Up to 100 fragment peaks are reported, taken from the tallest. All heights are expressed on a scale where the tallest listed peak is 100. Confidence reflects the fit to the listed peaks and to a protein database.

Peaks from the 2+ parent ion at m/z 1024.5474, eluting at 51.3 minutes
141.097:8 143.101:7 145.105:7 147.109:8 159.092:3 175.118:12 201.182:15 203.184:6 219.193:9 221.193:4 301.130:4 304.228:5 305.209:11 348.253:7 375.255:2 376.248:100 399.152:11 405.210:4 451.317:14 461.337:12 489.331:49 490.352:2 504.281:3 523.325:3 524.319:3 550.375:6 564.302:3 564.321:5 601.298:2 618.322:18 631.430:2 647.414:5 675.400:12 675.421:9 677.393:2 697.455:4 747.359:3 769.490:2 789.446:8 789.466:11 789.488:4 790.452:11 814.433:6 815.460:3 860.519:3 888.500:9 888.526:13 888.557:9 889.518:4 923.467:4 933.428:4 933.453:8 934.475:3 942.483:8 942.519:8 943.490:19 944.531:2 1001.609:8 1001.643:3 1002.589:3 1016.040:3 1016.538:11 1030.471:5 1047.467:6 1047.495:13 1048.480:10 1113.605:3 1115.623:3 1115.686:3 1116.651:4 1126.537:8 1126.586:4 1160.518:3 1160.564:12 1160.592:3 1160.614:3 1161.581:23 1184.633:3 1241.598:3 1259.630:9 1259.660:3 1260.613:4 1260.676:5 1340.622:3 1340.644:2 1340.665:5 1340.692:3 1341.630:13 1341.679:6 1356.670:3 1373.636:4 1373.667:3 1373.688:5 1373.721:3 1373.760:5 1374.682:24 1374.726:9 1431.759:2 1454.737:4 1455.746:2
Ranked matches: {"[iTRAQ8plex]-AIWNVINWENVTER": "99%"}
Mods: an iTRAQ 8-plex tag on the N-terminus
Theoretical neutral mass: 2047.0794 Da
Error: +0.4 ppm
Intensity explained: 41%
Bond coverage: 12 of 13
Observed mass: 2047.080 Da
Stretches of unproven order: T12-E13
Annotated peaks: {"b1": 376.248, "b2": 489.331, "y5": 618.322, "y8": 1047.495, "b5": 888.526, "y1": 175.118, "a2": 461.337, "y9": 1160.564, "b3": 675.421, "y10": 1259.630, "b4": 789.446, "b6": 1001.609, "y7": 933.453, "a1": 348.253, "a3": 647.414, "y11": 1373.688, "y8-NH3": 1030.471, "int(WN)": 301.130, "y3": 405.210, "Imm-W": 159.092, "y4": 504.281, "y6": 747.359, "y11-NH3": 1356.670, "p-NH3²⁺": 1016.040, "y5-NH3": 601.298}

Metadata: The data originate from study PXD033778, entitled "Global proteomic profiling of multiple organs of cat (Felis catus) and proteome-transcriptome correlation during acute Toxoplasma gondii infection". The sample under study is from Felis catus. Sample conditions: time: 7 days post-infection. The proteins had been digested by trypsin. Measured on TripleTOF 5600.